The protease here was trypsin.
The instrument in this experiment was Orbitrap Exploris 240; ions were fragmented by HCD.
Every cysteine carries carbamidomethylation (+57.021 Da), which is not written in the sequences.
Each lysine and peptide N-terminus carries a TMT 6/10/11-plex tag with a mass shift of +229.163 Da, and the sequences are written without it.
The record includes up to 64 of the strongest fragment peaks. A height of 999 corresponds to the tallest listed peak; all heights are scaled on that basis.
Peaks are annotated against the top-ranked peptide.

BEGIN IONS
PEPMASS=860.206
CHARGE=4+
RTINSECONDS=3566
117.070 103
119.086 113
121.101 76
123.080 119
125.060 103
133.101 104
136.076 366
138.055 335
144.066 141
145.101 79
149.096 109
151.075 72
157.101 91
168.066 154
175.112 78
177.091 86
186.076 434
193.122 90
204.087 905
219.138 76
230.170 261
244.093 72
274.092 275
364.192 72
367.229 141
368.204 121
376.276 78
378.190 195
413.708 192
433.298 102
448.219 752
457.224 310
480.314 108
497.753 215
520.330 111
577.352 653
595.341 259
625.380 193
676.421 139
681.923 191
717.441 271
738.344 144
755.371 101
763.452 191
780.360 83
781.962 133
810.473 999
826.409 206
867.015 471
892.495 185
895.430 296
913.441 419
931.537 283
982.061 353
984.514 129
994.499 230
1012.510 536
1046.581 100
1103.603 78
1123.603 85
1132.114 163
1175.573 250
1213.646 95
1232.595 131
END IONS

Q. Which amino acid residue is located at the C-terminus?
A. That is lysine (K).

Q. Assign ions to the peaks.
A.
376.276  y1
433.298  y2
520.330  y3
577.352  y4
676.421  y5
763.452  y6
892.495  y7
625.380  y8^2
681.923  y9^2
717.441  y10^2
781.962  y11^2
810.473  y12^2
867.015  y13^2
931.537  y14^2
982.061  y15^2
1046.581  y16^2
1103.603  y17^2
1132.114  y18^2
1213.646  y19^2
367.229  b1
480.314  b2
595.341  b3
755.371  b4
378.190  b4^2
826.409  b5
413.708  b5^2
913.441  b6
457.224  b6^2
1012.510  b7
1175.573  b8
1232.595  b9
738.344  b11^2
1123.603  y18-17^2
895.430  b6-18
448.219  b6-18^2
994.499  b7-18
497.753  b7-18^2
780.360  b12-17^2
984.514  a7
244.093  int(NE)
136.076  immonium Y
230.170  intact tag

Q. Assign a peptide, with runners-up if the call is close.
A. HIDCASVYGNETEIGEALKESVGSGK (confidence 0.99)

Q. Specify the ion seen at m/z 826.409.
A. That's b5 at m/z 826.409, in other words the first 5 residues (HIDCA), charge 1+.

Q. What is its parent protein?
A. Aldo-keto reductase family 1 member A1 (Akr1a1, Q9JII6), residues 43 to 68; number of other genes with the same peptide: 1.